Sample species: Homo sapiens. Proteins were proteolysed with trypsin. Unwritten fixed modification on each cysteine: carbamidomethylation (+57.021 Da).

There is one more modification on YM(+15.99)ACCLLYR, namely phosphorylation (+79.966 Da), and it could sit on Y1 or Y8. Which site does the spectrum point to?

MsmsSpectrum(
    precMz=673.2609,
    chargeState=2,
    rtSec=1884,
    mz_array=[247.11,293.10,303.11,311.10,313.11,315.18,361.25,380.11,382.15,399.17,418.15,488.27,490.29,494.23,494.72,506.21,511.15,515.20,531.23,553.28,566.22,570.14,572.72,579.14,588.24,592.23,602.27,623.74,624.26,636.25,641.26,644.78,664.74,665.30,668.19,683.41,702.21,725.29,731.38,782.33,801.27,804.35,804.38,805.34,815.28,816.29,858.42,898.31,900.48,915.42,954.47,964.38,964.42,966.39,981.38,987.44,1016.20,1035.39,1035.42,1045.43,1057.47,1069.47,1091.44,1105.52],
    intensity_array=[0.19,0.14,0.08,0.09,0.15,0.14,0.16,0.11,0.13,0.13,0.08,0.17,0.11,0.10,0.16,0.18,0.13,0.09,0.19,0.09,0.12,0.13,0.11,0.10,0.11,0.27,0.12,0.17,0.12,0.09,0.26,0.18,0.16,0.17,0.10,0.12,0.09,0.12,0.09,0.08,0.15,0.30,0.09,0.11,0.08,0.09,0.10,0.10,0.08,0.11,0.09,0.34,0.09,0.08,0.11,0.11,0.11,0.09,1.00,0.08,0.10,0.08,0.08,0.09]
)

site: Y8 | peptide: YM(+15.99)ACCLLY(+79.97)R. The modification must be on Y8, not on Y1, to fit y5 at 804.35, y6 at 964.38 and y7 at 1035.42.

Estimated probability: 0.99
Explained peaks: y2 +Y(+79.97)R (418.15) | y3 +L (531.23) | y5 +CL (804.35) | y6 +C (964.38) | y7 +A (1035.42) | b2 +YM(+15.99) (311.10) | b5 +ACC (702.21) | b6 +L (815.28) | b2-CH4SO (247.11) | b2-H2O (293.10) | parent-CH4SO++ (641.26) | parent-NH3++ (664.74)